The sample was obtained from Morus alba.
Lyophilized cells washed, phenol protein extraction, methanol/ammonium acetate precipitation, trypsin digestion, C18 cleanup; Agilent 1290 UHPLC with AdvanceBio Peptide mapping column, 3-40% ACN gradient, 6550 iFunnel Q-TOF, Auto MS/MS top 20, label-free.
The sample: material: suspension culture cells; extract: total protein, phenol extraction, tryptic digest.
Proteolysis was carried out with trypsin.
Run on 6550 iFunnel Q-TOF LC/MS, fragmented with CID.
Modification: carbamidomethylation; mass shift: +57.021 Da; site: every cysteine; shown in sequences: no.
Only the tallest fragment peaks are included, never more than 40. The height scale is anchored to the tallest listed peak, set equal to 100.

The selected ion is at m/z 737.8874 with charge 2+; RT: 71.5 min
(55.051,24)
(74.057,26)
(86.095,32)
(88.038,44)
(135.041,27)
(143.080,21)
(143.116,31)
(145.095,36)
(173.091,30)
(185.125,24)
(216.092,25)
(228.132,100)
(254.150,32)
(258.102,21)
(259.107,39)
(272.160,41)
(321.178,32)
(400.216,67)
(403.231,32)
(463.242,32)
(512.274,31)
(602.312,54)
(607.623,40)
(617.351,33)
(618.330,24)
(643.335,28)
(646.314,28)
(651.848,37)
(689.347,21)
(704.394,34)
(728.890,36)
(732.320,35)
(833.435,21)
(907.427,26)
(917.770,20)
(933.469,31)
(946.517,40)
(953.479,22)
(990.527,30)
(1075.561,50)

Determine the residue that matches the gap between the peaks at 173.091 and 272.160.
The gap is 99.069, which matches valine (V), residue mass 99.068.

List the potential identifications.
TAVQELESLTLDR
P(correct): 0.99

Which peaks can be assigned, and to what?
imm. L/I 86.095; imm. D 88.038; a2 145.095; b2 173.091; VQ internal 228.132; b3-H2O 254.150; b3 272.160; b4 400.216; y3 403.231; y10 2+ 602.312; y5 617.351; y11-NH3 2+ 643.335; y11 2+ 651.848; y6 704.394; prec-H2O 2+ 728.890; y7 833.435; y8 946.517; b9-H2O 953.479; y9 1075.561

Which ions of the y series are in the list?
y3, y5, y6, y7, y8, y9, y10 and y11.

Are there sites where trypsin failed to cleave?
Zero.

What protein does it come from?
argininosuccinate synthase (L484_002180, W9S1K2, Morus notabilis), residues 294 to 306.